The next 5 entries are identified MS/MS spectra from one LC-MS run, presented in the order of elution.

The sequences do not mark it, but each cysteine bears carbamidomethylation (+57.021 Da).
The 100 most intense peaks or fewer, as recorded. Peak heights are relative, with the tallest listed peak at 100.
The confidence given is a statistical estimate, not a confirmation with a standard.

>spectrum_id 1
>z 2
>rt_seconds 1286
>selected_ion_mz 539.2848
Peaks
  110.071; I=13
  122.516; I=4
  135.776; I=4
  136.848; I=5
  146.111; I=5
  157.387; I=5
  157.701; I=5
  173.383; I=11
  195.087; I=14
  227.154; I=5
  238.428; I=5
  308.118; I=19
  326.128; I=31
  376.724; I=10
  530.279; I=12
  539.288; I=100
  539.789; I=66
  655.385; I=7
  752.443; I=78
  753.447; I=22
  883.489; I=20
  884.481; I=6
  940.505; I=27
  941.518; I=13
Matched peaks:
y(6)+ 655.385
y(7)+ +P 752.443
y(7)++ 376.724
y(8)+ +M 883.489
y(9)+ +G 940.505
b(2)+ +HG 195.087
b(3)+ +M 326.128
b(3)-H2O+ 308.118
p-H2O++ 530.279
p++ 539.288
immonium H 110.071
p++ M+1 539.789
y(7)+ M+1 753.447
Top candidate: HGMPPGVNLR (prob. 0.90)
Precursor error: +0.1 ppm
Intensity explained: 86%
Stretches of unproven order: P5-R10

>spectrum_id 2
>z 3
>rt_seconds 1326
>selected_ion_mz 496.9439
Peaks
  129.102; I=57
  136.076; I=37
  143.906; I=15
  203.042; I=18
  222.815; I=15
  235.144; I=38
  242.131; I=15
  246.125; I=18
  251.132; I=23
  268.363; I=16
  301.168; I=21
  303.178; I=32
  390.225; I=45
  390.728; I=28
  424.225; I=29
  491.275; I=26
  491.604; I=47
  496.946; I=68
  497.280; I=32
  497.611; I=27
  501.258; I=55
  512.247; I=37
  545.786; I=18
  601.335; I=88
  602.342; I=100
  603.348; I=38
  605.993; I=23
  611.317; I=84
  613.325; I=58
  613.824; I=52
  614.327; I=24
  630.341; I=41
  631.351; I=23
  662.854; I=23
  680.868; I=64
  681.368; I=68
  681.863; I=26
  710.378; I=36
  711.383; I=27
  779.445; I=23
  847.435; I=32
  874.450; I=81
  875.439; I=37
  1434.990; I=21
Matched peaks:
y(4)+ 512.247
y(5)+ +V 611.317
y(6)+ +V 710.378
y(7)+ +H 847.435
y(7)++ 424.225
y(11)++ 630.341
y(12)++ +T 680.868
b(7)+ 779.445
b(7)++ 390.225
p-NH3+++ 491.275
p+++ 496.946
immonium Y 136.076
b(7)++ M+1 390.728
p+++ M+1 497.280
p+++ M+2 497.611
y(12)++ M+1 681.368
y(6)+ M+1 711.383
Top candidate: KTAVIEHVVSSYR (prob. 0.99)
Precursor error: +0.2 ppm
Intensity explained: 42%
Stretches of unproven order: A3-E6, S10-R13

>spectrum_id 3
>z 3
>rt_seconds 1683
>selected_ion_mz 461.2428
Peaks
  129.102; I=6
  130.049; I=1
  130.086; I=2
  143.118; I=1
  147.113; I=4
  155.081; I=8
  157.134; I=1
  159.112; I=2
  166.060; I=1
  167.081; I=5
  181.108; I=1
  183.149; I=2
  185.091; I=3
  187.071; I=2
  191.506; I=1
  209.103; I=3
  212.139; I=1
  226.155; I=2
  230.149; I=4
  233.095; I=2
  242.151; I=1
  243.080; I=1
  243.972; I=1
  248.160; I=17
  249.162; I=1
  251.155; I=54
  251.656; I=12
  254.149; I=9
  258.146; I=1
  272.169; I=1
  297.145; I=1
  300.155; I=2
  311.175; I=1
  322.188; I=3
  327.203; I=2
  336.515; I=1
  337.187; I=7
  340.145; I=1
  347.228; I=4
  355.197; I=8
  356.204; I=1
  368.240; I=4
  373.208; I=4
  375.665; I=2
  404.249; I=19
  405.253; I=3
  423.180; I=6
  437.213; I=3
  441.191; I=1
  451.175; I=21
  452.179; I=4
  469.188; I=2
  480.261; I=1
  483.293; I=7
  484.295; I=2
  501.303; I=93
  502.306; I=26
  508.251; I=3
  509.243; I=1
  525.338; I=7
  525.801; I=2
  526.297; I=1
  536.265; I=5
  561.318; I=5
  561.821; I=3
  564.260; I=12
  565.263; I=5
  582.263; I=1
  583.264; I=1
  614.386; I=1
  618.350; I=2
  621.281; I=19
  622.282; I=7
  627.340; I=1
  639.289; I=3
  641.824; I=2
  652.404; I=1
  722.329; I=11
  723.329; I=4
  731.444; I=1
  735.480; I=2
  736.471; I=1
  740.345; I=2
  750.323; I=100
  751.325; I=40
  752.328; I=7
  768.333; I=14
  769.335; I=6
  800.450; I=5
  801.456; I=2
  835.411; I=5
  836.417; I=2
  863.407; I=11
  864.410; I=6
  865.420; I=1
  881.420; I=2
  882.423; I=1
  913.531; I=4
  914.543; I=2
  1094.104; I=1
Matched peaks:
y(1)+ +K 147.113
y(2)+ +T 248.160
y(3)+ +V 347.228
y(4)+ +G 404.249
y(5)+ +P 501.303
y(5)++ 251.155
y(6)+ +I 614.386
y(8)+ +GE 800.450
y(9)+ +L 913.531
y(10)++ +H 525.801
y(11)++ +A 561.318
b(4)+ 469.188
b(6)+ +LG 639.289
b(7)+ +E 768.333
b(8)+ +I 881.420
y(1)-H2O+ 129.102
y(1)-NH3+ 130.086
y(2)-H2O+ 230.149
y(5)-H2O+ 483.293
y(5)-H2O++ 242.151
b(2)-H2O+ 243.080
b(4)-H2O+ 451.175
b(5)-H2O+ 564.260
b(6)-H2O+ 621.281
b(7)-H2O+ 750.323
b(7)-H2O++ 375.665
b(8)-H2O+ 863.407
b(10)-H2O++ 509.243
a(2)+ 233.095
a(4)+ 441.191
PG internal 155.081
AH-CO internal 181.108
GE internal 187.071
AH internal 209.103
PGV internal 254.149
GVT internal 258.146
LGE internal 300.155
AHL internal 322.188
MAH internal 340.145
PGVT internal 355.197
HLGE internal 437.213
y(2)+ M+1 249.162
y(5)++ M+1 251.656
PGVT internal M+1 356.204
y(4)+ M+1 405.253
b(4)-H2O+ M+1 452.179
y(5)-H2O+ M+1 484.295
y(5)+ M+1 502.306
y(11)++ M+1 561.821
b(5)-H2O+ M+1 565.263
b(6)-H2O+ M+1 622.282
b(7)-H2O+ M+1 751.325
b(7)-H2O+ M+2 752.328
b(7)+ M+1 769.335
y(8)+ M+1 801.456
b(8)-H2O+ M+1 864.410
b(8)-H2O+ M+2 865.420
b(8)+ M+1 882.423
Top candidate: EMAHLGEIPGVTK (prob. 0.99)
Precursor error: -0.4 ppm
Intensity explained: 85%
Stretches of unproven order: E1-M2

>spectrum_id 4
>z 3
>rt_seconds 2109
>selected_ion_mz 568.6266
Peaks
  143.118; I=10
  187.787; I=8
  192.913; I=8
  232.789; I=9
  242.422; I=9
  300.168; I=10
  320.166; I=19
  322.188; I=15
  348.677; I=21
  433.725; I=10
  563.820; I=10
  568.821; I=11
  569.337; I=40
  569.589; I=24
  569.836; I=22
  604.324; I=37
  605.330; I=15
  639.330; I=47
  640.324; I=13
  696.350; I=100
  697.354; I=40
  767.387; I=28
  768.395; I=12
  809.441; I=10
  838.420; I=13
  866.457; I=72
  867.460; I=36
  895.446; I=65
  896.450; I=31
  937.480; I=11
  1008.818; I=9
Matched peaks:
y(5)+ 639.330
y(5)++ 320.166
y(6)+ +G 696.350
y(6)++ 348.677
y(7)+ +I 809.441
y(8)+ +G 866.457
y(8)++ 433.725
y(9)+ +A 937.480
b(3)+ +AHL 322.188
b(6)+ +PAN 604.324
b(7)+ +Y 767.387
b(8)+ +A 838.420
b(9)+ +G 895.446
b(6)+ M+1 605.330
y(6)+ M+1 697.354
b(7)+ M+1 768.395
y(8)+ M+1 867.460
b(9)+ M+1 896.450
Top candidate: AHLPANYAGIGPFGYR (prob. 0.90)
Precursor error: -0.0 ppm
Intensity explained: 76%
Stretches of unproven order: A1-L3, P4-N6, P12-R16

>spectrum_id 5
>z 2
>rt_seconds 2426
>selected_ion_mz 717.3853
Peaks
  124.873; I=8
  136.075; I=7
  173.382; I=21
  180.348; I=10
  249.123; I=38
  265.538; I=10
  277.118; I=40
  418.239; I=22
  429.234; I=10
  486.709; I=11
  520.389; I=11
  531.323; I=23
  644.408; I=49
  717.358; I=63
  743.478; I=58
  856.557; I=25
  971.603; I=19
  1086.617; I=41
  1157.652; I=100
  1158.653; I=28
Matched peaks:
y(4)+ 418.239
y(5)+ +L 531.323
y(6)+ +L 644.408
y(7)+ +V 743.478
y(8)+ +L 856.557
y(10)+ +DD 1086.617
y(11)+ +A 1157.652
b(2)+ +FE 277.118
a(2)+ 249.123
y(11)+ M+1 1158.653
Top candidate: FEADDLVLLSGVR (prob. 0.99)
Precursor error: -0.1 ppm
Intensity explained: 71%
Stretches of unproven order: F1-E2, S10-R13

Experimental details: The biological source of the sample is Ferrimicrobium acidiphilum DSM 19497. The sample: strain: DSM 19497; material: cells. Digestion protease: trypsin. Acquisition: HCD on Orbitrap Fusion.